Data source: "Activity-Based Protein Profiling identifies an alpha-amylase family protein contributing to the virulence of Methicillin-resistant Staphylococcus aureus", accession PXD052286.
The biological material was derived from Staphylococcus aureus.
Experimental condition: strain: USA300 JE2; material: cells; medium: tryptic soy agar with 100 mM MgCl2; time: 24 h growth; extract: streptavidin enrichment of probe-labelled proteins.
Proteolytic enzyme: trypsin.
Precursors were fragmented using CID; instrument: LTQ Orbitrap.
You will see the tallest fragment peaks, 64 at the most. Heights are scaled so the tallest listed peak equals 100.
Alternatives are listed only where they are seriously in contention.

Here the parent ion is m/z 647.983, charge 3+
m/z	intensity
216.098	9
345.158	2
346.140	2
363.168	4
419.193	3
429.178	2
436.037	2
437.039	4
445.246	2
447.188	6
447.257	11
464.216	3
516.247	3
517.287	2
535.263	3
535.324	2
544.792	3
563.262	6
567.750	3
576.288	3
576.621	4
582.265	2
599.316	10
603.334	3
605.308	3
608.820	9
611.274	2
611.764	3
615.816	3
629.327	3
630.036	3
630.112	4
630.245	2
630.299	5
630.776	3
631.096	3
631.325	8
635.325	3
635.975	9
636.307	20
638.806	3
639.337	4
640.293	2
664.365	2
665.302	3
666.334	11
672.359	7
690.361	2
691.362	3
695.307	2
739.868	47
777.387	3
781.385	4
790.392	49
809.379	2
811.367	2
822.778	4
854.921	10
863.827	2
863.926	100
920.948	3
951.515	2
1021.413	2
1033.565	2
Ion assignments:
y4	535.324
y5	664.365
y8	951.515
y9^2	544.792
y11^2	608.820
y12^2	666.334
y13^2	739.868
y14^2	790.392
y15^2	863.926
y15^3	576.288
y16^2	920.948
b2	216.098
b3	363.168
b4	464.216
y14-H2O^2	781.385
y15-H2O^2	854.921
b3-H2O	345.158
b3-NH3	346.140
b4-NH3	447.188
b13-H2O^2	695.307
y15^3 iso1	576.621
Suggested sequence: TNFTFDGAHSSLEFQIK
Estimated confidence: 0.99
Mods: none; Calculated mass: 1940.9268 Da; Explained intensity: 62%; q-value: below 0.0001; Source protein: UPF0312 protein SAV2687 (SAV2687, Q99QV4); Organism: Staphylococcus aureus; Neutral mass: 1940.927 Da; Residues the ladder does not order: G7-A8, S10-L12, F14-K17